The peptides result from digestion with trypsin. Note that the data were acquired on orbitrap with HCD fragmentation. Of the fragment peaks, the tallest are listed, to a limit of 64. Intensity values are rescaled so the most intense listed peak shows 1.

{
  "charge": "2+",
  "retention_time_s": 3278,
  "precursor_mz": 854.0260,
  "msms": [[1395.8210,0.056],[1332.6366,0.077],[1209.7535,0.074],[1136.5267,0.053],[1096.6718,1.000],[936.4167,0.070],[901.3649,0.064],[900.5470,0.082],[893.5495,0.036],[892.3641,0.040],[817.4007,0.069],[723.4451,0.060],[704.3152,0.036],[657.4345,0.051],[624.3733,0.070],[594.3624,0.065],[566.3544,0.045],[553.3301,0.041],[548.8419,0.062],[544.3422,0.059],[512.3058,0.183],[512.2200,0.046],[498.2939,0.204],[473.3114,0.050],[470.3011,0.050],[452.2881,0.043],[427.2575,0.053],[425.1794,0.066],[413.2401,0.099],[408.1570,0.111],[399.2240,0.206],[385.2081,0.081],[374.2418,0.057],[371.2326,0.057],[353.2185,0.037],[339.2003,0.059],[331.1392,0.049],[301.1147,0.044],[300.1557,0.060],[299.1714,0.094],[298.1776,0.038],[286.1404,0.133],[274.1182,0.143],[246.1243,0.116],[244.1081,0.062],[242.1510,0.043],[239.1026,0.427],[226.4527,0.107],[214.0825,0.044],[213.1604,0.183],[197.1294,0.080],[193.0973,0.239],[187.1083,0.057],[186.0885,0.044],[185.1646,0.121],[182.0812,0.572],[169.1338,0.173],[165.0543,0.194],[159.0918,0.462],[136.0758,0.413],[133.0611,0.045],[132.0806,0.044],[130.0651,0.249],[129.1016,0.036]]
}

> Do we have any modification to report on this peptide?
No modification to report.

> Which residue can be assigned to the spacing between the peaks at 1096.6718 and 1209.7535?
The peaks are 113.0817 apart, matching leucine or isoleucine (L/I) with residue mass 113.0841.

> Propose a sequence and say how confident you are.
#1 LVVDALPVGSVLAVGLGK 99%

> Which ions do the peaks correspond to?
129.1016: y1-H2O
185.1646: a2
187.1083: y2-NH3
213.1604: b2
286.1404: internal-VDA
300.1557: internal-DAL
371.2326: internal-SVLA
374.2418: y4
385.2081: internal-VVDA
399.2240: internal-VDAL
427.2575: b4
470.3011: a5
473.3114: y5
498.2939: b5
544.3422: y6
548.8419: y12++
657.4345: y7
900.5470: y10
1096.6718: y12
1209.7535: y13
1395.8210: y15

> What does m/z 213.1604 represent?
Identity of m/z 213.1604: b2 - the first 2 residues (LV), charge 1+.

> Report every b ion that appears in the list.
b2, b4 and b5.

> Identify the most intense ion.
That peak, m/z 1096.6718, is y12: the last 12 residues (PVGSVLAVGLGK), charge 1+.